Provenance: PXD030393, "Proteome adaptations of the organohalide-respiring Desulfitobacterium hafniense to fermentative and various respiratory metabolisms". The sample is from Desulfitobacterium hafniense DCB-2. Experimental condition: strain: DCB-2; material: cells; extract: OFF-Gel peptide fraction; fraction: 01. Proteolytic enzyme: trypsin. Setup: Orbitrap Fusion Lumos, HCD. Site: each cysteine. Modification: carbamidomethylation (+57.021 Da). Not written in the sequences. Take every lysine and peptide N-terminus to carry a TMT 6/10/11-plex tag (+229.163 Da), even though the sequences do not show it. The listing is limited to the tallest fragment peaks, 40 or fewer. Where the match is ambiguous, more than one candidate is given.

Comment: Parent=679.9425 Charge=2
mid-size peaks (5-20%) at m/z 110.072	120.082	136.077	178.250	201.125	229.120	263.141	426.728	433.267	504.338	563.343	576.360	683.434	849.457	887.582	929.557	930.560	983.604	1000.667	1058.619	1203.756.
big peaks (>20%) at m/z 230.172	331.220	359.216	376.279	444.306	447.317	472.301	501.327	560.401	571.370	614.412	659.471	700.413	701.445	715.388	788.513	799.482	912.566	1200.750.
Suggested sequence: ELVEVLAK (near certain, 99%)
Mass error: +8.7 ppm; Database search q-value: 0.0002; Protein: RNA-binding protein KhpA (khpA, B8FRL5); Species: Desulfitobacterium hafniense; Measured neutral mass: 1357.870 Da; Residues the ladder does not order: none
Fragment assignments: internal VE-CO = 201.13; internal VE = 229.12; whole tag = 230.17; a1 = 331.22; b1 = 359.22; y1 = 376.28; a2 = 444.31; y2 = 447.32; b2 = 472.30; y3 = 560.40; b3 = 571.37; y4 = 659.47; b4 = 700.41; y5 = 788.51; b5 = 799.48; y6 = 887.58; b6 = 912.57; b7 = 983.60; y7 = 1000.67